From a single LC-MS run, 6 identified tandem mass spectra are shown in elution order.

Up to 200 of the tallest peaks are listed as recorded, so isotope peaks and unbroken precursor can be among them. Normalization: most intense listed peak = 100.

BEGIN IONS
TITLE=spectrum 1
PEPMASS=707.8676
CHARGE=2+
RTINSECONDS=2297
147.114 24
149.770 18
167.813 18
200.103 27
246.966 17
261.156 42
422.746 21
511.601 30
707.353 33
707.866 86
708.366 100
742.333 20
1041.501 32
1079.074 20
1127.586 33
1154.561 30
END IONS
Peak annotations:
  147.114 y1
  200.103 b2
  261.156 y2
  707.866 prec^2
  708.366 prec^2+i
  742.333 b6
  1041.501 b9
  1154.561 b10
Peptide call: AQQEERLEGINK
ID confidence: highly likely

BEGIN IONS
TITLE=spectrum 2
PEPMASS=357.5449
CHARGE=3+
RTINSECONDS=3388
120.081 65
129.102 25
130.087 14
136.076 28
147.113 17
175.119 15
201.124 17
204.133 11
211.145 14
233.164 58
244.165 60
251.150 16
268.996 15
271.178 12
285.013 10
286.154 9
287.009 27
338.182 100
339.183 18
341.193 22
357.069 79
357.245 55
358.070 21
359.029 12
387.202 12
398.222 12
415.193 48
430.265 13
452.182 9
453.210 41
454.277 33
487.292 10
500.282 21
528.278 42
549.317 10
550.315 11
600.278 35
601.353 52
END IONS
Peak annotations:
  129.102 y1-H2O
  130.087 y1-NH3
  147.113 y1
  244.165 y2
  286.154 b2
  387.202 a3
  415.193 b3
  430.265 y4
  500.282 a4
  528.278 b4
Peptide call: REELLSVPK
ID confidence: almost certain

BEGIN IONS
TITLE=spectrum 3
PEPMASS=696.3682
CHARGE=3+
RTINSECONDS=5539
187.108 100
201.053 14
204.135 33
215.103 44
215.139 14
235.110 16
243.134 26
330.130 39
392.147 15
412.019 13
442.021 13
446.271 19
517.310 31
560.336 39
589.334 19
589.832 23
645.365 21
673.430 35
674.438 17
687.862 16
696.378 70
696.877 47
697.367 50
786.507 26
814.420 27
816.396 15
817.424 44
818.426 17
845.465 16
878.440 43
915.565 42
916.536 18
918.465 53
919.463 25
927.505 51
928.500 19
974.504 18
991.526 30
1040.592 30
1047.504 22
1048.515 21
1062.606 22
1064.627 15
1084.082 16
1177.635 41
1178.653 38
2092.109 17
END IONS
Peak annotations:
  446.271 y4
  517.310 y5
  645.365 y6
  814.420 b8
  817.424 y8
  818.426 y8+i
  918.465 y9
  919.463 y9+i
  927.505 b9
  928.500 b9+i
  1040.592 b10
  1047.504 y10
  1048.515 y10+i
Peptide call: AAGPDRFVLLETGDQAGITR
ID confidence: highly likely
Source protein: Zinc finger CCCH-type antiviral protein 1 (Zc3hav1, Q3UPF5)

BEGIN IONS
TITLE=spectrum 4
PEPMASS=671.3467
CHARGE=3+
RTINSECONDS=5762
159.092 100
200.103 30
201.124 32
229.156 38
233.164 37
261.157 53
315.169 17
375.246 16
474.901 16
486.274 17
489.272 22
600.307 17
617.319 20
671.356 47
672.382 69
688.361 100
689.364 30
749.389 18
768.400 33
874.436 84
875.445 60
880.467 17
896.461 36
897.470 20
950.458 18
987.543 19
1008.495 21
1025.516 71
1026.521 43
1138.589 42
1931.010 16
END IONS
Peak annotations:
  159.092 immonium W
  200.103 int(AQ)
  233.164 a2
  261.157 b2
  489.272 y4
  600.307 y5-NH3
  617.319 y5
  688.361 y6
  689.364 y6+i
  768.400 b6
  874.436 y7
  875.445 y7+i
  896.461 b7
  897.470 b7+i
  987.543 y8
  1008.495 b8-NH3
  1025.516 b8
  1026.521 b8+i
  1138.589 b9
Peptide call: FLLHEQQELWAQDLNK
ID confidence: almost certain
Source protein: 1-phosphatidylinositol 4,5-bisphosphate phosphodiesterase gamma-2 (Plcg2, Q8CIH5)

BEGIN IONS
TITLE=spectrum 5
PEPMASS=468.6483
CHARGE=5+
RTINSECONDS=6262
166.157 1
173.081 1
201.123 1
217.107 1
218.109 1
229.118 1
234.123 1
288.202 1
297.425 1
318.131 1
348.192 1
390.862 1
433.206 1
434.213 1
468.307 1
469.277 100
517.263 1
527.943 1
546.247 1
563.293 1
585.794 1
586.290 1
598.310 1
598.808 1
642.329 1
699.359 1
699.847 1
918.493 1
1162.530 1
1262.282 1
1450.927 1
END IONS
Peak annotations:
  201.123 a2
  229.118 b2
  288.202 y2
  318.131 int(TDT)
  390.862 y10^3
  517.263 y9^2
  527.943 y14^3
  546.247 b5
  585.794 y10^2
  642.329 y11^2
  699.359 y12^2
  918.493 y8
Peptide call: DITDTLVAINIHDGAHHLDLR
ID confidence: highly likely
Source protein: Lysosomal Pro-X carboxypeptidase (Prcp, Q7TMR0)

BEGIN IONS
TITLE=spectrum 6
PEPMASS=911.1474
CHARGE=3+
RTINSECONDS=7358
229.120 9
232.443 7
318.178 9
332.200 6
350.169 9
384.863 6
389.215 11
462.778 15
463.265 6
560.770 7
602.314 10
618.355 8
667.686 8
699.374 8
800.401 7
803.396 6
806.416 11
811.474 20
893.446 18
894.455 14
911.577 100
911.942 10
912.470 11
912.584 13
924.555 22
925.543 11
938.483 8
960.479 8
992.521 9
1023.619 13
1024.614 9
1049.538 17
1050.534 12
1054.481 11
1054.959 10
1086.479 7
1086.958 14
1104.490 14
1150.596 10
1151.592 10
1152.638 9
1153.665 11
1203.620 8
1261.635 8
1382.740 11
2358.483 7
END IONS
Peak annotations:
  229.120 int(VE)
  318.178 y4
  389.215 y5
  462.778 b8^2
  602.314 y7
  618.355 b11-H2O^2
  806.416 y9
  811.474 b7
  893.446 y10
  894.455 y10+i
  924.555 b8
  992.521 y11
  1023.619 b9
  1024.614 b9+i
  1049.538 y12
  1050.534 y12+i
  1150.596 y13
  1151.592 y13+i
  1261.635 y14-NH3
  1382.740 b12
Peptide call: RAELVEIIVETEAQTGVSGFNVAGGGK
ID confidence: highly likely
Source protein: Periaxin (Prx, O55103)

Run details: Biological source: Mus musculus. Proteolytic enzyme: trypsin. The mass spectrometer used was Orbitrap Exploris 480, with HCD as the fragmentation method.